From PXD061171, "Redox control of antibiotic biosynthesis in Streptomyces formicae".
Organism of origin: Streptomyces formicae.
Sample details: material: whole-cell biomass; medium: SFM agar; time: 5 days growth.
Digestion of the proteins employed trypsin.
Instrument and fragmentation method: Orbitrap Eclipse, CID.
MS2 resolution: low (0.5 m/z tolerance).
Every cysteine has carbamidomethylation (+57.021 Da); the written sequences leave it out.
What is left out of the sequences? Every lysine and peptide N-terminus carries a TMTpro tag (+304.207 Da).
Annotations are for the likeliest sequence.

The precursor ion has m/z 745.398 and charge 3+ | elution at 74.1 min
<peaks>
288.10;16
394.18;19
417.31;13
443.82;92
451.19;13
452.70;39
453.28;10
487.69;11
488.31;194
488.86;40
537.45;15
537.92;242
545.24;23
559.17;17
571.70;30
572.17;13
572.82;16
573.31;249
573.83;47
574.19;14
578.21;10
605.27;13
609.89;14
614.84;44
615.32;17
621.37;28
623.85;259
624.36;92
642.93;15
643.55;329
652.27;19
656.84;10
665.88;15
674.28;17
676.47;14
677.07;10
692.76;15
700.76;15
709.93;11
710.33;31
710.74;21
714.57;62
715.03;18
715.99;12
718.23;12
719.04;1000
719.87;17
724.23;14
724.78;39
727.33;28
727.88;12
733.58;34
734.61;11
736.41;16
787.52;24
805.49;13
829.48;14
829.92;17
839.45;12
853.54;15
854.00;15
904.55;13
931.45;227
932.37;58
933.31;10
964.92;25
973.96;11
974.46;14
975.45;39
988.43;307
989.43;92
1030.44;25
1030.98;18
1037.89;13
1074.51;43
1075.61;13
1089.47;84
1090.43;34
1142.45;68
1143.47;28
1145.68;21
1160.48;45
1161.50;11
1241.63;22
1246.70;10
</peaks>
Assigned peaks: 488.31 (y4) | 537.92 (b9++) | 545.24 (y10++) | 571.70 (y11-H2O++) | 573.31 (b10++) | 614.84 (b11-H2O++) | 621.37 (y12-H2O++) | 623.85 (b11++) | 643.55 (b12-H2O++) | 787.52 (b6-H2O) | 931.45 (y8) | 932.37 (y8 isotope) | 964.92 (b18-H2O++) | 975.45 (b8) | 988.43 (y9) | 989.43 (y9 isotope) | 1030.44 (b19++) | 1074.51 (b9) | 1075.61 (b9 isotope) | 1089.47 (y10) | 1090.43 (y10 isotope) | 1142.45 (y11-H2O) | 1143.47 (y11-H2O isotope) | 1145.68 (b10) | 1160.48 (y11) | 1161.50 (y11 isotope) | 1241.63 (y12-H2O)
Sequence: TAGALSVAVATGPCDAAELR - 0.99
Modified residues: only the fixed ones
Cleavages seen: 7 of 19
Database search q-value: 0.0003
Protein: N-formylglutamate deformylase (KY5_3630c, A0A291QAR8)
Residues: 165-184
Precursor neutral mass: 2233.172 Da
Residues the ladder does not order: T1-A8, P13-A16, A17-L19